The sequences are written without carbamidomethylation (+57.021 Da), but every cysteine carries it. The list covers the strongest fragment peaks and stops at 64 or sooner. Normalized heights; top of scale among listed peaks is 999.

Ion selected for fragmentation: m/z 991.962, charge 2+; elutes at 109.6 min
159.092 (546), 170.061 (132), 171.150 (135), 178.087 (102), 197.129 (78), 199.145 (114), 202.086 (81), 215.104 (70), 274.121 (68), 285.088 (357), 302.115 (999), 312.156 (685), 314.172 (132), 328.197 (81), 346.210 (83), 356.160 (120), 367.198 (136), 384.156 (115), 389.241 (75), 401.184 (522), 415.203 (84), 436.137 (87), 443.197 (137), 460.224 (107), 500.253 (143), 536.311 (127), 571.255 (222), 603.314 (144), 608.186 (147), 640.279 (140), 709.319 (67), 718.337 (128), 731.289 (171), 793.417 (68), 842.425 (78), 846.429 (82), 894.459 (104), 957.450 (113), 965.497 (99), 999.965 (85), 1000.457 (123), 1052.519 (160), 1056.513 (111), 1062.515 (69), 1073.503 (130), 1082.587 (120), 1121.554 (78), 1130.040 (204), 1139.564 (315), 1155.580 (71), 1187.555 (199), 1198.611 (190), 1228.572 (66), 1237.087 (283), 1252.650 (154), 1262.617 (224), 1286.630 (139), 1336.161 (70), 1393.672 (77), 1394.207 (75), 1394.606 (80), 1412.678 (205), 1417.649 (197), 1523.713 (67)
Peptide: [Delta:H(2)C(2)]-LGDMQCLSSATEQFLEK
Est. probability: 90%
Calculated mass: 1981.9125 Da
Bonds covered: 11 of 16
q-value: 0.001
Residues whose order the peaks leave open: L1-G2, E12-Q13, L15-K17
Marked peaks:
389.241	y3
536.311	y4
793.417	y6
894.459	y7
965.497	y8
1139.564	y10
1252.650	y11
1412.678	y12
197.129	b2
312.156	b3
443.197	b4
571.255	b5
731.289	b6
1121.554	y10-H2O
1523.713	y13-NH3
415.203	a4

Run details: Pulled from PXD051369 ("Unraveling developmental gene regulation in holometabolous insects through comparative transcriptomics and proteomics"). The sample analysed here came from Bombyx mori. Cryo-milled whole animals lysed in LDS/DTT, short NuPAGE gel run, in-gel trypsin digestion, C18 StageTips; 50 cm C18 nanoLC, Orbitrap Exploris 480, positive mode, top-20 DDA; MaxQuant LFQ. Recorded for this sample: material: whole animal; time: pupa, day 3 post-pupation; stage: pupa. Proteins were proteolysed with trypsin. Fragmentation was carried out by HCD, with Orbitrap Exploris 480 as the instrument.